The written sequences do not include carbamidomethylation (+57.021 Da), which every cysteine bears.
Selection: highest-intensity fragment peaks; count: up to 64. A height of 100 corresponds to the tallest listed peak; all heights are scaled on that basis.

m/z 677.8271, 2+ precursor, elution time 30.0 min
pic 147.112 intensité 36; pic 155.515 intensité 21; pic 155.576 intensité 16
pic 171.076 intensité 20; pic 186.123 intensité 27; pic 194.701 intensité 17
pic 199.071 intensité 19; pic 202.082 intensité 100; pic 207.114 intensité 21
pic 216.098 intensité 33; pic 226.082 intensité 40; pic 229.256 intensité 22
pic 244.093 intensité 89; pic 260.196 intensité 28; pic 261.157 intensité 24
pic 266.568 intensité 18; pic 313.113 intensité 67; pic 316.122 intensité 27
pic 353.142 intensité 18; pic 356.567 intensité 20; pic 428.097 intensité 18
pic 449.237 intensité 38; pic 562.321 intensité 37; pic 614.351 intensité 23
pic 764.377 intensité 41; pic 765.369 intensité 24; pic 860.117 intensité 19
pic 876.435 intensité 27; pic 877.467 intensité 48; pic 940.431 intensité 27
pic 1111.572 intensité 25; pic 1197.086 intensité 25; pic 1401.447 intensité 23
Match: NESFISDLSTNK
Confidence: 99%
Modified residues: none | Elemental formula: C57H91N15O23 | Calculated monoisotopic mass: 1353.6412 Da | Explained intensity: 46% | Backbone bonds with an ion: 7 of 11 | Precursor neutral mass: 1353.640 Da | Order taken from the database: N1-E2, S3-F4, S6-D7, S9-T10
Fragment annotation: 147.112 -> y1; 216.098 -> a2; 226.082 -> b2-H2O; 244.093 -> b2; 261.157 -> y2; 313.113 -> b3-H2O; 449.237 -> y4; 562.321 -> y5; 764.377 -> y7; 877.467 -> y8; 1111.572 -> y10

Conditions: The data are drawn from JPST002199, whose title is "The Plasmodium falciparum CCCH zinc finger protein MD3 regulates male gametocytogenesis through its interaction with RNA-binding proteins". Experimental condition: organism: Plasmodium falciparum. The protease here was trypsin. The fragments were produced by HCD.